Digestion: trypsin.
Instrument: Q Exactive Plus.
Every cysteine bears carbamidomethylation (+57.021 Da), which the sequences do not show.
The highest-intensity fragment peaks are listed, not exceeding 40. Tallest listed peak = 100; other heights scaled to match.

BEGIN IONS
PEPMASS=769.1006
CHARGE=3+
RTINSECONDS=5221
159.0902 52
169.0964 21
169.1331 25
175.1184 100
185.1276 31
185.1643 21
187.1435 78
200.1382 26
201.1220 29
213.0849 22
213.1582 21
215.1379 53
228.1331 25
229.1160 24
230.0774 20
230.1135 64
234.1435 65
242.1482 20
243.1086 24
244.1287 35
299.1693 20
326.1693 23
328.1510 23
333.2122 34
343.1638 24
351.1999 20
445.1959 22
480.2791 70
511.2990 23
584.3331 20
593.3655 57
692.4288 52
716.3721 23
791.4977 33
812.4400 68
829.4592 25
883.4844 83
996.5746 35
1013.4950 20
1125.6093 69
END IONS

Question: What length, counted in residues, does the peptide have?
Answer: 20 residues.

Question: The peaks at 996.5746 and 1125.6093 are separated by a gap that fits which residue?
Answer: The peaks are 129.0347 apart, matching glutamate (E) with residue mass 129.0426.

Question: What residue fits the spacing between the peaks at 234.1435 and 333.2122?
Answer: Gap 99.0687: valine (V), residue mass 99.0684.

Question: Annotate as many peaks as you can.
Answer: {"y2 +SK": 234.1435, "y3 +V": 333.2122, "y4 +F": 480.2791, "y5 +I": 593.3655, "y6 +V": 692.4288, "y7 +V": 791.4977, "b5": 584.3331, "b7 +LD": 812.4400, "b8 +A": 883.4844, "b9 +L": 996.5746, "b10 +E": 1125.6093}

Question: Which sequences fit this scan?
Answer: KLNDLLDALEFNQVVIFVSK (99%)